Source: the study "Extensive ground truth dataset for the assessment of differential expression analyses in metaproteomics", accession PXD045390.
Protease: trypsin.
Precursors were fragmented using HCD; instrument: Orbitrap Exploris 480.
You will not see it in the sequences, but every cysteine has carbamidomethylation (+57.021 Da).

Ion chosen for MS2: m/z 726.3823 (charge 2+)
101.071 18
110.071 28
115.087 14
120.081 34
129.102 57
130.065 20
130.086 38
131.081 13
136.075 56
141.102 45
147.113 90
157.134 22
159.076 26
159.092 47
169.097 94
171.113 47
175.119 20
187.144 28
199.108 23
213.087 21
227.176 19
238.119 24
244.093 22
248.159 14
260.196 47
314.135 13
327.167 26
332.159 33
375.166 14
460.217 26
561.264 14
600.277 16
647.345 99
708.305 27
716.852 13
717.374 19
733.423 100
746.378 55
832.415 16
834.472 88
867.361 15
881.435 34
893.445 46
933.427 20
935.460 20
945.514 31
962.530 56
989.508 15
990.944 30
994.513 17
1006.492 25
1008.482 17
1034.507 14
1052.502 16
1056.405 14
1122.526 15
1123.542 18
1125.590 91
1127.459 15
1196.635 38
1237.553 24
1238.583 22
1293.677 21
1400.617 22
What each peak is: y6 (733.423), y11++ (647.345), int PA (169.097), y9 (1125.590), y1 (147.113), y7 (834.472), y1-H2O (129.102), y8 (962.530), imm. Y (136.075), int TP-CO (171.113), y2 (260.196), int PA-CO (141.102), y10 (1196.635), y1-NH3 (130.086), int PAY (332.159), int PAYQ (460.217), b4 (327.167), b2 (159.076), b3-H2O (238.119), int TP (199.108), y11 (1293.677), parent-H2O++ (717.374), imm. Q (101.071), b6-H2O (600.277), int PYN (375.166), int PAYQT (561.264), a2 (131.081)
What it could be:
1. GTPAYQTPYNVLK 99%
Modified residues: none; Chemical formula: C67H102N16O20; Explained intensity: 59%; Backbone bonds with an ion: 8 of 12; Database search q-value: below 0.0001; Taxon: Rhizobium johnstonii; Observed mass: 1450.750 Da; Residues whose order the peaks leave open: G1-T2, P8-V11